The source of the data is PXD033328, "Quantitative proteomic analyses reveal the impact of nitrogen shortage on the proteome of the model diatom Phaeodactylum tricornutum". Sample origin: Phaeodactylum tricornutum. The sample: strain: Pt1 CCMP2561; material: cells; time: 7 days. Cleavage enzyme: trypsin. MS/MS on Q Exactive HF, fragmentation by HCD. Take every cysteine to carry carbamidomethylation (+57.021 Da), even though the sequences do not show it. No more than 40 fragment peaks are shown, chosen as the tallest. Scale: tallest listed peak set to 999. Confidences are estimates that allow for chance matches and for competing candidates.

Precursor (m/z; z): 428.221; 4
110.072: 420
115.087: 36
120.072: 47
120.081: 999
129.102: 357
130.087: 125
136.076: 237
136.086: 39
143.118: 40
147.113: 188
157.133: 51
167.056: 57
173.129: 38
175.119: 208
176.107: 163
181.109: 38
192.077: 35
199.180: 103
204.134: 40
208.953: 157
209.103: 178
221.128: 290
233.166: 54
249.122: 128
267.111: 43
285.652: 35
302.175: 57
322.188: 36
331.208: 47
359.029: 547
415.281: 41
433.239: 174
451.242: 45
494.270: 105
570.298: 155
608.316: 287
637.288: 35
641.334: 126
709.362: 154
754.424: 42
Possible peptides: {"IAHEEGATFIAHGATGK": "near certain, 99%"}
Elemental formula: C75H116N22O24; From protein: Argininosuccinate synthase (PTTT1_LOCUS7083, A0A8J9SPG7); Measured neutral mass: 1708.855 Da; Stretches of unproven order: I1-H3, E4-G6, A7-T8, G13-T15
Marked peaks: [(110.072, "imm(H)"), (120.081, "imm(F)"), (129.102, "y1-H2O"), (130.087, "y1-NH3"), (147.113, "y1"), (157.133, "a2"), (181.109, "int. AH-CO"), (204.134, "y2"), (209.103, "int. AH"), (285.652, "y6 2+"), (322.188, "b3"), (433.239, "y5"), (451.242, "y9 2+"), (570.298, "y6"), (637.288, "b6"), (641.334, "y7"), (754.424, "y8")]
Another precursor seems to contribute: FTNYVGR, charge 2, m/z 428.72; its peaks: y1 175.119, b2 249.122, y3 331.208, y4 494.270, y5 608.316, y6 709.362